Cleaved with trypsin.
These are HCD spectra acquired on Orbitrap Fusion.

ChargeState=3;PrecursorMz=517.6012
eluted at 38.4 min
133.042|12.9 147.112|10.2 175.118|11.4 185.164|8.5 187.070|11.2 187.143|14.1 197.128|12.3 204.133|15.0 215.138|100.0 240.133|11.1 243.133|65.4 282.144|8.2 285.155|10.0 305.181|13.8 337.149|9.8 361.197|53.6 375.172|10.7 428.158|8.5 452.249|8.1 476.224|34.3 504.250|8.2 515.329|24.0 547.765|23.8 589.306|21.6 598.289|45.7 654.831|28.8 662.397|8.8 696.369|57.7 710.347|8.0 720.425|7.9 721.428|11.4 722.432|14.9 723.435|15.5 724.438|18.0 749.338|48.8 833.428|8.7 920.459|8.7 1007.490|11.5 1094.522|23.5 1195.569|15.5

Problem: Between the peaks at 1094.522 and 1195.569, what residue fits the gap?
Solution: A residue mass of 101.048, that of threonine (T), matches the observed gap of 101.047.

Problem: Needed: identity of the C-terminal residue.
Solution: Lysine (K)

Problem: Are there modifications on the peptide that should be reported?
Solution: No, none.

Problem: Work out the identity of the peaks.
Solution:
147.11	y1 +K
204.13	y2 +G
305.18	y3 +T
452.25	y4 +F
696.37	y6 +PF
833.43	y7 +H
920.46	y8 +S
1007.49	y9 +S
504.25	y9++
1094.52	y10 +S
547.77	y10++
1195.57	y11 +T
598.29	y11++
654.83	y12++ +I
243.13	b2 +LE
710.35	y13-H2O++
215.14	a2

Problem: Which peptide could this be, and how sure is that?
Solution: LEITSSSHPFFTGK
How sure: 99%